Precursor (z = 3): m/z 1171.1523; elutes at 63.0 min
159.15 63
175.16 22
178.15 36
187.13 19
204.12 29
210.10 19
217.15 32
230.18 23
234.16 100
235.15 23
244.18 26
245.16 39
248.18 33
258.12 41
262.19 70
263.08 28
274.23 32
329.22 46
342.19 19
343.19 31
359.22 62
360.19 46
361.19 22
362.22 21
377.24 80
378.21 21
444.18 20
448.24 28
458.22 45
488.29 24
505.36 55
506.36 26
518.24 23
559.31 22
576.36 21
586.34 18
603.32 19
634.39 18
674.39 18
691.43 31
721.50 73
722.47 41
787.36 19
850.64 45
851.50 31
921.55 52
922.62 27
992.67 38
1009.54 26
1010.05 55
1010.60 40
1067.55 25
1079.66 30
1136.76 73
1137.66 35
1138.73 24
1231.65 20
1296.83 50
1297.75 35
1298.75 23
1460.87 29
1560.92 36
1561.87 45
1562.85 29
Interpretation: NFDAGWC(cam)SIGASNNPC(cam)AETYC(cam)GSAAESEKETK
Estimated confidence: confident, 98%
Mass error: -1.4 ppm | Matched intensity: 53% | Bonds covered: 14 of 31 | Residues whose order the peaks leave open: N1-F2, D3-A4, G5-W6, C7-N14, P15-E18, T19-Y20, E28-E30, T31-K32
Identified fragments:
248.18  y2
634.39  y5
721.50  y6
850.64  y7
921.55  y8
992.67  y9
1079.66  y10
1136.76  y11
1296.83  y12
1560.92  y14
1009.54  y18^2
262.19  b2
448.24  b4
691.43  b6
230.18  y2-H2O
244.18  b2-H2O
674.39  b6-NH3
234.16  a2
359.22  b3-H2O or y3-H2O
377.24  y3 or b3
488.29  b5-NH3 or y4-NH3
505.36  y4 or b5
159.15  immonium W
722.47  y6 M+1
922.62  y8 M+1
1137.66  y11 M+1
1297.75  y12 M+1

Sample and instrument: Digestion was done with trypsin. Fragmentation type: HCD. Fragment tolerance: 0.5 m/z.